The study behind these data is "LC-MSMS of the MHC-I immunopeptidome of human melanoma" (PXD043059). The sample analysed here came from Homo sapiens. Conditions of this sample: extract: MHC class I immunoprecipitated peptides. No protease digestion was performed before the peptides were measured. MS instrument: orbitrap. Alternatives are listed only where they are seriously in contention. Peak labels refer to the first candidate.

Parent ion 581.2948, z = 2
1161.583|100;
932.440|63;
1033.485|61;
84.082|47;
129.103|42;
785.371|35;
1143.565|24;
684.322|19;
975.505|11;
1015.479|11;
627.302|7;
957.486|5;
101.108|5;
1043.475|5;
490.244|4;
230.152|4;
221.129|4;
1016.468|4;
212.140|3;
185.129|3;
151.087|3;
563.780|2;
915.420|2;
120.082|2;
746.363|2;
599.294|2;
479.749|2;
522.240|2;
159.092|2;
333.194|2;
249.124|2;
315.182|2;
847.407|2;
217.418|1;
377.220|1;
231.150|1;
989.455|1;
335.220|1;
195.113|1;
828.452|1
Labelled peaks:
m/z 1161.583: p
m/z 932.440: y7
m/z 1033.485: y8
m/z 84.082: imm K-NH3
m/z 785.371: y6
m/z 684.322: y5
m/z 1015.479: y8-H2O
m/z 627.302: y4
m/z 957.486: b8
m/z 101.108: a1
m/z 490.244: y3
m/z 230.152: b2
m/z 221.129: int(TF-CO)
m/z 1016.468: y8-NH3
m/z 212.140: b2-H2O
m/z 915.420: y7-NH3
m/z 120.082: imm F
m/z 159.092: imm W
m/z 249.124: int(TF)
m/z 377.220: b3
m/z 828.452: b7
Peptide: KTFTGHREW
Reliability: 99%
Other possibilities: none
PTMs: none
Calculated mass: 1160.5727 Da
Mass error: +2.0 ppm
Backbone bonds with an ion: 8 of 8
Species: Homo sapiens
Neutral mass: 1160.575 Da